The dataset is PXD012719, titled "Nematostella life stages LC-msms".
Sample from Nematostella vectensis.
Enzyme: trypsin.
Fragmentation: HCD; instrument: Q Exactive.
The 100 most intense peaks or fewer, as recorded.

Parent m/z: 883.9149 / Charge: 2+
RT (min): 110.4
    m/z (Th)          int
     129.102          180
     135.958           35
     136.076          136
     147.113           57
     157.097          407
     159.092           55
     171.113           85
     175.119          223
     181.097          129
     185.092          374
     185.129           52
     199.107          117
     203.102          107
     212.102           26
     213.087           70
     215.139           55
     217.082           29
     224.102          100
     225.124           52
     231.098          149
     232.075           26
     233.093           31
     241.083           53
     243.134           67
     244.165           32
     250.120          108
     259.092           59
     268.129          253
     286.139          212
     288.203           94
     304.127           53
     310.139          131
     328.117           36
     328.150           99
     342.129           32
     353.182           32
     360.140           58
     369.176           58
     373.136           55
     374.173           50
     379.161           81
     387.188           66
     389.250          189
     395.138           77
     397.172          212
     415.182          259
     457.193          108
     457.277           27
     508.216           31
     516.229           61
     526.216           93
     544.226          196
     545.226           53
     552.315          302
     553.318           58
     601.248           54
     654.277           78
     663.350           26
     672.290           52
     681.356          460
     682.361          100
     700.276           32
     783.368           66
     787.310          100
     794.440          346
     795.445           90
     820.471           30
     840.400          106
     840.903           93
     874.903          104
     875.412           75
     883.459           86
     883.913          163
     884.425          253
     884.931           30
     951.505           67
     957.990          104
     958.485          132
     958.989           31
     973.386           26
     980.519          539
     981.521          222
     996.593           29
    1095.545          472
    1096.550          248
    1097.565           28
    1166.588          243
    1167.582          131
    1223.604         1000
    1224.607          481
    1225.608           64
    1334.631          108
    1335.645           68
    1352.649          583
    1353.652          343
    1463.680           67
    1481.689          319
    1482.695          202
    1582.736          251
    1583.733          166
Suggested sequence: SPTEEGADWIEYTLR
Confidence in the match: very high, 99%
Calculated monoisotopic mass: 1765.8159 Da
Intensity explained: 86%
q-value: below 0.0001
Protein's organism: Nematostella vectensis
Order not shown by the fragments: none
Ion assignments: y1 (175.119) | y2 (288.203) | y3 (389.250) | y4 (552.315) | y5 (681.356) | y6 (794.440) | y7 (980.519) | y8 (1095.545) | y9 (1166.588) | y10 (1223.604) | y11 (1352.649) | y12 (1481.689) | y13 (1582.736) | y14 2+ (840.400) | b2 (185.092) | b3 (286.139) | b4 (415.182) | b5 (544.226) | b6 (601.248) | b7 (672.290) | b8 (787.310) | b9 (973.386) | y5-H2O (663.350) | y11-H2O (1334.631) | y12-H2O (1463.680) | b3-H2O (268.129) | b4-H2O (397.172) | b5-H2O (526.216) | b7-H2O (654.277) | a2 (157.097) | a4 (387.188) | a5 (516.229) | precursor-H2O 2+ (874.903) | precursor 2+ (883.913) | int. PT-CO (171.113) | int. PT-H2O (181.097) | int. PT (199.107) | int. TE-CO (203.102) | int. TE-H2O (213.087) | int. TL (215.139) | int. IE-H2O (225.124) | int. TE (231.098) | int. EE-H2O (241.083) | int. IE (243.134) | int. EE (259.092) | int. PTE-H2O (310.139) | int. PTE (328.150) | int. TEE-H2O (342.129) | int. TEE (360.140) | int. EGAD (373.136) | int. PTEE (457.193) | Y immonium (136.076) | W immonium (159.092) | b5 isotope (545.226) | y4 isotope (553.318) | y5 isotope (682.361) | y6 isotope (795.445) | y14 2+ isotope (840.903) | precursor-H2O 2+ isotope (875.412) | y7 isotope (981.521) | y8 isotope (1096.550) | y9 isotope (1167.582) | y10 isotope (1224.607) | y10 2nd isotope (1225.608) | y11-H2O isotope (1335.645) | y11 isotope (1353.652) | y12 isotope (1482.695) | y13 isotope (1583.733)